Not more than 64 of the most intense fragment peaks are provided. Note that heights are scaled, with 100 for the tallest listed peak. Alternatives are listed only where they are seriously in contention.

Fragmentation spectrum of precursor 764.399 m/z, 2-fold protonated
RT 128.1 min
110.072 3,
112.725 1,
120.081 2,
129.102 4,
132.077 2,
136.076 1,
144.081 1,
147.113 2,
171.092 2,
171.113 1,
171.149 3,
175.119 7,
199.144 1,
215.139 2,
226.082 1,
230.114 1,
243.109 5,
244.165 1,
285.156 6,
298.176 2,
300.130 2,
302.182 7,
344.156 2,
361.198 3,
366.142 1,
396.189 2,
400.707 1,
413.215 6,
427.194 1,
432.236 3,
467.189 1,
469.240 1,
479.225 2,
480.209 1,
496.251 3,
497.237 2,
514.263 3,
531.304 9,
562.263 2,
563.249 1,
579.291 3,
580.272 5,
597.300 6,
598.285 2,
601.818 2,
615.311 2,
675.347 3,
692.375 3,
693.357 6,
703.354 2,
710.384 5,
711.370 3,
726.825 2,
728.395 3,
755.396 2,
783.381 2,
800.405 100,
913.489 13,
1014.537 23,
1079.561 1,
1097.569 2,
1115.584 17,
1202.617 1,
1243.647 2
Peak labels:
y1 +R: 175.119
y2 +W: 361.198
y3 +A: 432.236
y4 +V: 531.304
y6 +GD: 703.354
y7 +P: 800.405
y7^2: 400.707
y8 +I: 913.489
y9 +T: 1014.537
y10 +T: 1115.584
y11 +Q: 1243.647
b2 +LG: 171.113
b3 +N: 285.156
b4 +Q: 413.215
b5 +T: 514.263
b6 +T: 615.311
b7 +I: 728.395
y7-17: 783.381
y10-18: 1097.569
b4-17: 396.189
b5-18: 496.251
b5-17: 497.237
b6-18: 597.300
b6-17: 598.285
b7-18: 710.384
b7-17: 711.370
p-18^2: 755.396
internal TI: 215.139
internal QT: 230.114
internal NQ: 243.109
internal GNQ: 300.130
internal NQT: 344.156
Sequence: LGNQTTIPGDVAWR, probability 99%
Formula: C67H106N20O21; Intensity explained: 77%; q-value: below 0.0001

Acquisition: Source species: Drosophila melanogaster. Sample details: strain: S2R+; material: cells; genotype: control knockdown (lacZ dsRNA). The protease used was trypsin. Spectra from Q Exactive Plus, fragmentation method HCD.